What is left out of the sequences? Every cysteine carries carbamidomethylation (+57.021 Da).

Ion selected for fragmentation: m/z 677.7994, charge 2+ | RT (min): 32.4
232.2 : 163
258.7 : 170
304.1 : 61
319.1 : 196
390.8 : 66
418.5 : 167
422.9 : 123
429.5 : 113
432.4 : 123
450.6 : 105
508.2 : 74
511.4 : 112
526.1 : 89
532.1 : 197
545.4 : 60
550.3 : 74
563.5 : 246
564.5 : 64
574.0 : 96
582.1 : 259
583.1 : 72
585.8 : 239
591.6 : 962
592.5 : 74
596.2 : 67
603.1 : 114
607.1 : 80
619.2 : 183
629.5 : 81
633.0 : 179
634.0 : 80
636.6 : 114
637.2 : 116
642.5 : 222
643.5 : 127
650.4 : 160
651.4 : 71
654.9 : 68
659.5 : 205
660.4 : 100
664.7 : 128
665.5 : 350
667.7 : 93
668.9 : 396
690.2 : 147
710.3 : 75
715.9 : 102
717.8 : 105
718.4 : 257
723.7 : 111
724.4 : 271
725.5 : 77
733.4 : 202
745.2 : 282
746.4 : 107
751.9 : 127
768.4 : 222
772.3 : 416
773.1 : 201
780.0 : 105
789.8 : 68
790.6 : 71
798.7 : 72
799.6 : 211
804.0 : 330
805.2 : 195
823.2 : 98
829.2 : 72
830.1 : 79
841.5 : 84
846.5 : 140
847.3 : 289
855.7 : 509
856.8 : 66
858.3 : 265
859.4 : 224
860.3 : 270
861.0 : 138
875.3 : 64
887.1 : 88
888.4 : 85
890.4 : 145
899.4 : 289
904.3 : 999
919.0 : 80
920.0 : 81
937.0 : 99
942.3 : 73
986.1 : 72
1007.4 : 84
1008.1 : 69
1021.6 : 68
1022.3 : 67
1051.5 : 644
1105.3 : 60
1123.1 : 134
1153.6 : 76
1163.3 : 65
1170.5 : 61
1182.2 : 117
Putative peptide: TAMFGEDANWGR 99%
PTMs: none | Chemical formula: C58H83N17O19S | Theoretical neutral mass: 1353.5772 Da | Mass error: +5.2 ppm | Source protein: Arginine biosynthesis bifunctional protein ArgJ (argJ, A0A2T5IIL9) | Observed mass: 1353.584 Da | Order not shown by the fragments: T1-A2, N9-W10, G11-R12
Ion assignments: 904.3: y8, 591.6: y10++, 1051.5: y9, 668.9: precursor-H2O++, 847.3: y7, 718.4: y6, 532.1: y4, 619.2: b6-H2O, 232.2: y2, 637.2: b6, 603.1: y5, 823.2: b8, 508.2: b5, 829.2: y7-H2O, 1163.3: b11-NH3, 304.1: b3

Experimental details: The sample was obtained from Trichococcus patagoniensis. Proteins were proteolysed with trypsin. MS2 spectra: CID, acquired on LTQ Orbitrap. Fragment tolerance: 0.5 m/z.